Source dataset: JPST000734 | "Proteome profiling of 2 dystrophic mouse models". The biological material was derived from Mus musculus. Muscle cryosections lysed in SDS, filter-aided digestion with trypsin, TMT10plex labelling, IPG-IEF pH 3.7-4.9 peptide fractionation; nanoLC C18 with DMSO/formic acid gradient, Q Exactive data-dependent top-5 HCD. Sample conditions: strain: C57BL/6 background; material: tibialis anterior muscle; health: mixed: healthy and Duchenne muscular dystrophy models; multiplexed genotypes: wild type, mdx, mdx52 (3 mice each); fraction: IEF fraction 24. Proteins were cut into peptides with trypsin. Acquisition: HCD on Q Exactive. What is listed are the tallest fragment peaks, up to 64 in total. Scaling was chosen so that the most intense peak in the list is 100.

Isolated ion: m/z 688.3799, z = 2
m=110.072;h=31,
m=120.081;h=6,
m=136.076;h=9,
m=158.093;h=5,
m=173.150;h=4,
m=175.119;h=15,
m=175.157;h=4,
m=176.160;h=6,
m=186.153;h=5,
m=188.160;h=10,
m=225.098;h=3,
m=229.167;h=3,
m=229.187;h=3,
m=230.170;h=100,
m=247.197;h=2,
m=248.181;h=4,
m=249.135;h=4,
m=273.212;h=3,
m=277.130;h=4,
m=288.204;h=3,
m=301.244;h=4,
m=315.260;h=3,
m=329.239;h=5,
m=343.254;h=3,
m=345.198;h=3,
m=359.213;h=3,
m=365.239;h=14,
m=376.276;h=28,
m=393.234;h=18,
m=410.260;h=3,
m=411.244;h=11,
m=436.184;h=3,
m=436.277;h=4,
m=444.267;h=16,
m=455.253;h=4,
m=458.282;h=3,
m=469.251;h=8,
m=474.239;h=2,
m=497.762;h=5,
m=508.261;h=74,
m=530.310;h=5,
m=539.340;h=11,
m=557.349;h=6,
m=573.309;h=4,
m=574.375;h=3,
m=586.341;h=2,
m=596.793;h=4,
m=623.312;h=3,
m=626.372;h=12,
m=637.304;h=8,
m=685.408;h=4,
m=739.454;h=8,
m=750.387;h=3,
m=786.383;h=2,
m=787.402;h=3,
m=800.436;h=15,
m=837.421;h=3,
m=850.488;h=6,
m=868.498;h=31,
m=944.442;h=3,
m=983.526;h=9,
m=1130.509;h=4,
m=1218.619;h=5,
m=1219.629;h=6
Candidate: [+229.1629]-YN[+0.9840]ELSYK[+229.1629] (0.99)
Mods: a TMT 6/10/11-plex tag on the N-terminus, deamidation on N2 and a TMT 6/10/11-plex tag on K7
Molecular formula: C58[13C]8H100N10[15N]2O19
Explained intensity: 56%
Source protein: COP9 signalosome complex subunit 4 (Cops4, O88544)
Organism: Mus musculus
Order not fixed by the main ion series: none
Interpreted peaks:
cleaved tag	230.170
b2	508.261
y5	868.498
y1	376.276
b1	393.234
a1	365.239
y3	626.372
y2	539.340
Y immonium	136.076
y6	983.526
y4	739.454
b3	637.304
y5-18	850.488
b5	837.421
b4	750.387